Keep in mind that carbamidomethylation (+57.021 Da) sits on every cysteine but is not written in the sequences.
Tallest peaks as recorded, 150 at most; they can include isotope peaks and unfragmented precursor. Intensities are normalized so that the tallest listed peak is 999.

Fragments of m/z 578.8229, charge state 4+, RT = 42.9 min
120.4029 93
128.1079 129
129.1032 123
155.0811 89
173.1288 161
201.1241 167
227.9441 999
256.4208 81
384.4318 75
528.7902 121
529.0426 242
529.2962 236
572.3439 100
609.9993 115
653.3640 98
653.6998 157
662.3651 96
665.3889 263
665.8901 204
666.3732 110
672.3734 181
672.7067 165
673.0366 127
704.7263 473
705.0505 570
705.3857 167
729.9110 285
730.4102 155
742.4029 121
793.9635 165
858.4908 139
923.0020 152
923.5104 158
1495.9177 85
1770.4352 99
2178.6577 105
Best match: VTPGLEEKEGELLVRGPSVFR - secure, 99%
Modified residues: none | Calculated monoisotopic mass: 2311.2536 Da | Intensity explained: 46% | Observed mass: 2311.262 Da | Stretches of unproven order: V1-T2, G10-R15, G16-R21
Peak annotations: 173.1288: a2, 201.1241: b2, 653.3640: y17^3, 653.6998: y17^3 13C, 662.3651: y6, 665.3889: y12^2, 665.8901: y12^2 13C, 672.3734: y18^3, 672.7067: y18^3 13C, 673.0366: y18^3 13C2, 704.7263: y19^3, 729.9110: y13^2, 730.4102: y13^2 13C, 793.9635: y14^2, 858.4908: y15^2, 923.0020: y16^2, 923.5104: y16^2 13C

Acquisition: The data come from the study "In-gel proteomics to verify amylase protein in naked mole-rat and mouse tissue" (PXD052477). Organisms in this study: Mus musculus and Heterocephalus glaber. Sample details: extract: in-gel tryptic digest. The protein sample was treated with trypsin for digestion. Mass spectrometer Orbitrap Exploris 480, fragmentation HCD.